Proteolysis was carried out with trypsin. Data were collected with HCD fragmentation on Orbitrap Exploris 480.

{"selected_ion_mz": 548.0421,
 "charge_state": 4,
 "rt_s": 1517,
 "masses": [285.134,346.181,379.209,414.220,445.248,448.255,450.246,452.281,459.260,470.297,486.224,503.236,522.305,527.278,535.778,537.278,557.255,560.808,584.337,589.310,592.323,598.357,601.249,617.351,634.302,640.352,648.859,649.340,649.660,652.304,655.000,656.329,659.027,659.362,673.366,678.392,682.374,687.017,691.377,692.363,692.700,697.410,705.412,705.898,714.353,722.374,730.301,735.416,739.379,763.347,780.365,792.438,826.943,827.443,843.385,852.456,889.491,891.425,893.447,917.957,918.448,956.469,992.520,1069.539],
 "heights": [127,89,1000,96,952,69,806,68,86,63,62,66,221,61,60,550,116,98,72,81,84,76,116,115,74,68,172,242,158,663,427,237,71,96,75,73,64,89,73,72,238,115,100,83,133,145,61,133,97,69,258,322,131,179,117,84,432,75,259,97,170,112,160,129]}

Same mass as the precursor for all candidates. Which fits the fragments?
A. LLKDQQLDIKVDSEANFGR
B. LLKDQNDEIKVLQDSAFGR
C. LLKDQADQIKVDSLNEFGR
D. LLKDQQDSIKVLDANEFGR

LLKDQNDEIKVLQDSAFGR, option B.

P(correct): 99%
Labelled peaks:
- y3, 379.209
- b7²⁺, 414.220
- y4, 450.246
- b4-H2O, 452.281
- b4, 470.297
- y5, 537.278
- y10²⁺, 560.808
- b5, 598.357
- y11²⁺, 617.351
- y6-H2O, 634.302
- b11-NH3²⁺, 640.352
- b11²⁺, 648.859
- y6, 652.304
- y17³⁺, 655.000
- y12-NH3²⁺, 673.366
- y18³⁺, 692.700
- b12²⁺, 705.412
- y13²⁺, 739.379
- y7-NH3, 763.347
- y7, 780.365
- b14²⁺, 826.943
- b14²⁺ M+1, 827.443
- y8, 893.447
- y16²⁺, 917.957
- b8, 956.469
- y9, 992.520
- b9, 1069.539
Another precursor seems to contribute: AAVEEGVVPGGGVAYIR, charge 3, m/z 548.63; its peaks: y4 522.305, b6 557.255, b7 656.329, y6 678.392, y7 735.416, y8 792.438, y9 889.491